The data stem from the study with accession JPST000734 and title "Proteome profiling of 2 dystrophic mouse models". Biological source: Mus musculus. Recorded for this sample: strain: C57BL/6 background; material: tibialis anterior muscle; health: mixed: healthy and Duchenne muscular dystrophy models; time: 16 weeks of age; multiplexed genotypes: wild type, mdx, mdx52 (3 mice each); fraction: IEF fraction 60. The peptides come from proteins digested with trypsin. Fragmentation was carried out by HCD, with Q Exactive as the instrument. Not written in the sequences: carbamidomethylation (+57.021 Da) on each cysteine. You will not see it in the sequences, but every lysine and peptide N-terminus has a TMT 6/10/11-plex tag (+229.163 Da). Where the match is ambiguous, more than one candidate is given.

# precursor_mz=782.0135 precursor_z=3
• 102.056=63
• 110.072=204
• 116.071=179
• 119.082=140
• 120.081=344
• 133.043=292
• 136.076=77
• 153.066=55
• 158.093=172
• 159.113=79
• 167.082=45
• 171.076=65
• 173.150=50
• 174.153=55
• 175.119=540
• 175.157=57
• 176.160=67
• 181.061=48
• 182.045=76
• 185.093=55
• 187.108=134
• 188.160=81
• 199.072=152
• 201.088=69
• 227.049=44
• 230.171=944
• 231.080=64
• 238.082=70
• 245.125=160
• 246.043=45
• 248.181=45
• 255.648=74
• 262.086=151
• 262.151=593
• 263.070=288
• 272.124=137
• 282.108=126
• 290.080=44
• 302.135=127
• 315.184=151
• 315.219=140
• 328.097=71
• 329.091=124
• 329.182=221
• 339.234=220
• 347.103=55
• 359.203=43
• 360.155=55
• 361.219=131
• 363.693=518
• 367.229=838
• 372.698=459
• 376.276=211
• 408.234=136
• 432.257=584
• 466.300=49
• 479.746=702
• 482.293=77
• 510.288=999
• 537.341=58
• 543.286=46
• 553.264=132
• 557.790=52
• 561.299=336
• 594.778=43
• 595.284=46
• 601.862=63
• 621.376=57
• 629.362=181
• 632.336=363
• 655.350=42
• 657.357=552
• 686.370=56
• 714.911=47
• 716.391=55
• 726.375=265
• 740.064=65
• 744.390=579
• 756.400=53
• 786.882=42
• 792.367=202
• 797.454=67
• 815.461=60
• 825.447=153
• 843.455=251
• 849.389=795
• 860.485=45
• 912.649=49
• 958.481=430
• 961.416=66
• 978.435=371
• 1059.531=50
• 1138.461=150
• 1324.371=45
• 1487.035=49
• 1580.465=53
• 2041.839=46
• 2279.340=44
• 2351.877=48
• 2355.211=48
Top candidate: HE(+14.02)FSVDM(+15.99)TCEGCAEAVSR (0.90)
PTMs: methylation on E2 and oxidation on M7
Chemical formula: C92[13C]4H151N26[15N]O35S3
Calculated monoisotopic mass: 2343.0133 Da
Mass error: +2.3 ppm
Explained intensity: 80%
Source protein: Copper transport protein ATOX1 (Atox1, O08997)
Measured neutral mass: 2343.019 Da
Residues the ladder does not order: none
Fragment annotation: 102.06 = E immonium; 110.07 = H immonium; 120.08 = F immonium; 133.04 = C(cam) immonium; 158.09 = y1-NH3; 159.11 = internal-SV-CO; 175.12 = y1; 187.11 = internal-SV; 201.09 = internal-AE; 230.17 = whole tag; 245.13 = y2-NH3; 255.65 = b2²⁺; 262.09 = internal-TC; 262.15 = y2; 263.07 = internal-DM(+15.99); 272.12 = internal-AEA; 290.08 = internal-CE; 302.14 = internal-SVD; 329.09 = internal-CEG-H2O; 329.18 = b3²⁺; 339.23 = a1; 347.10 = internal-CEG; 361.22 = y3; 363.69 = b4-H2O²⁺; 367.23 = b1; 372.70 = b4²⁺; 432.26 = y4; 479.75 = b6²⁺; 482.29 = a2; 510.29 = b2; 543.29 = y5-H2O; 553.26 = b7²⁺; 561.30 = y5; 594.78 = b8-H2O²⁺; 595.28 = b8-H2O²⁺ iso1; 629.36 = a3; 632.34 = y6; 657.36 = b3; 716.39 = a4; 726.38 = b4-H2O; 744.39 = b4; 792.37 = y7; 815.46 = a5; 825.45 = b5-H2O; 843.46 = b5; 849.39 = y8; 958.48 = b6; 978.44 = y9; 1138.46 = y10